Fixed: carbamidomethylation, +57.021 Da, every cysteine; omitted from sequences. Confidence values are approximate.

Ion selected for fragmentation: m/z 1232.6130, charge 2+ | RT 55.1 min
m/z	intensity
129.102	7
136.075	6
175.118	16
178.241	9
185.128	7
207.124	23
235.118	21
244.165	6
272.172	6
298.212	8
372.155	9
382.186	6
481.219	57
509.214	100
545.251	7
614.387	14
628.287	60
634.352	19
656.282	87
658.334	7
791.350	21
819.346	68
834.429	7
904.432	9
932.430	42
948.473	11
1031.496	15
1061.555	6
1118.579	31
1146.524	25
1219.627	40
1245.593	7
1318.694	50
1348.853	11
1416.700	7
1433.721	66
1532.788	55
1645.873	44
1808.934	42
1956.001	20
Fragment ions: 175.118 is y(1) +R, 634.352 is y(6), 834.429 is y(8) +AE, 948.473 is y(9) +N, 1061.555 is y(10) +L, 1118.579 is y(11) +G, 1219.627 is y(12) +T, 1318.694 is y(13) +V, 1433.721 is y(14) +D, 1532.788 is y(15) +V, 1645.873 is y(16) +L, 1808.934 is y(17) +Y, 1956.001 is y(18) +F, 372.155 is b(3) +[Glu->pyro-Glu]-EYP, 509.214 is b(4) +H, 656.282 is b(5) +F, 819.346 is b(6) +Y, 932.430 is b(7) +L, 1031.496 is b(8) +V, 1146.524 is b(9) +D, 1245.593 is b(10) +V, 1416.700 is y(14)-NH3, 481.219 is a(4), 628.287 is a(5), 791.350 is a(6), 904.432 is a(7), 207.124 is internal PH-CO, 235.118 is internal PH, 382.186 is internal PHF, 545.251 is internal YPHF, 658.334 is internal PHFYL, 136.075 is imm(Y)
Suggested sequence: [Glu->pyro-Glu]-EYPHFYLVDVTGLNAEATSSLR
Assignment confidence: 70%
Observed mass: 2463.211 Da

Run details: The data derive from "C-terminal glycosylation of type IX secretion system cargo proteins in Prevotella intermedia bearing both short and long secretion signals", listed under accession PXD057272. The sample was prepared from Prevotella intermedia ATCC 25611 = DSM 20706. Sample conditions: strain: ATCC 25611; medium: brain-heart infusion and tryptic soy broth with hemin, vitamin K and cysteine; time: 24 h growth. The digestion used trypsin. Recorded on Orbitrap Fusion Lumos.